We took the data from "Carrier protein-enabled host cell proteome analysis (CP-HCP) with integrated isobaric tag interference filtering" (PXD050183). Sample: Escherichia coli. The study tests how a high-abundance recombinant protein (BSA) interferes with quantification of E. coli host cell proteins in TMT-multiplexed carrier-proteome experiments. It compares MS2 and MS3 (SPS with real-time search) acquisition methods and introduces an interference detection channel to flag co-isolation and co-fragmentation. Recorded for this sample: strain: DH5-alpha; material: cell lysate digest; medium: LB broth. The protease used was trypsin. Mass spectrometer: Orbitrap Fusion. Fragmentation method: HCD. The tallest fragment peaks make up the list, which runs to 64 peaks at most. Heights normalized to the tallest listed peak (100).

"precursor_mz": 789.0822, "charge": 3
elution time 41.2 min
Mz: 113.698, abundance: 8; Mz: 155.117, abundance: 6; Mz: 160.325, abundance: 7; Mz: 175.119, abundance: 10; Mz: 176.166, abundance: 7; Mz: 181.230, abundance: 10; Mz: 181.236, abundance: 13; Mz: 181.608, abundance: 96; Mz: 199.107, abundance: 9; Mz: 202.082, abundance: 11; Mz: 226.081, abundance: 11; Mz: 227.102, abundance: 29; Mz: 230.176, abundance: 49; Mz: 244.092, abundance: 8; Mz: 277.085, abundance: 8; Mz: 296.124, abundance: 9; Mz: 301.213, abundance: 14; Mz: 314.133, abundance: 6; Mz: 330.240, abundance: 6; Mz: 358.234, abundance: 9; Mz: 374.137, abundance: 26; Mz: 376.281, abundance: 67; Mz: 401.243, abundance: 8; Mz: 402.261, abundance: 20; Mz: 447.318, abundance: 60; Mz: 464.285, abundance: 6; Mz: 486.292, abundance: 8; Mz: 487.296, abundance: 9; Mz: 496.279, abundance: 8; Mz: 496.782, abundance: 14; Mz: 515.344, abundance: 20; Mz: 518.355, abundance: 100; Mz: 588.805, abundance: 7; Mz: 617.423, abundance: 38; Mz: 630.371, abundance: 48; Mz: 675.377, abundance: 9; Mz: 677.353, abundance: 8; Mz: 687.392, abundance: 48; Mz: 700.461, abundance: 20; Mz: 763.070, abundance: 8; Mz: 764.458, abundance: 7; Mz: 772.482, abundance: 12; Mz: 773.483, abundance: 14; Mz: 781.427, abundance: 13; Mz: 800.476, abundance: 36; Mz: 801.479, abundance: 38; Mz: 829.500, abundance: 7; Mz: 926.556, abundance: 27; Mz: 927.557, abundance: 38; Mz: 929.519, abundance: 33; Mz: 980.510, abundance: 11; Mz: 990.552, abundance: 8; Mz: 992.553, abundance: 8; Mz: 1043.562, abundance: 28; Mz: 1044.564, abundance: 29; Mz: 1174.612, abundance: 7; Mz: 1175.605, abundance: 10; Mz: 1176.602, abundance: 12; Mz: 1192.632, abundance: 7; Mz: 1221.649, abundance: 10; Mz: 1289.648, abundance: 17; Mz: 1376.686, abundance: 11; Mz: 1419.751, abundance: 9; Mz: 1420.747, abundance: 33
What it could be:
1. [TMT6plex]-ATIDGLENMNSPEM[Oxidation]VAAK[TMT6plex] - 0.99
Modifications: a TMT 6/10/11-plex tag on the N-terminus, oxidation on M14 and a TMT 6/10/11-plex tag on K18; Formula: C94[13C]8H171N23[15N]2O34S2; Bond coverage: 15 of 17; Precursor neutral mass: 2364.225 Da; Order not fixed by the main ion series: N10-S11, P12-E13
What each peak is: 518.355: y(3); 376.281: y(1); 447.318: y(2); 630.371: b(4); 687.392: b(5); 617.423: y(4); 800.476: b(6); 929.519: b(7); 1044.564: b(8) iso1; 1043.562: b(8); 926.556: y(7)-64; 515.344: b(3); 402.261: b(2); 700.461: y(5)-64; 301.213: b(1); 772.482: a(6); 202.082: internal-NS; 990.552: y(7); 764.458: y(5); 829.500: y(6)-64; 1174.612: b(9)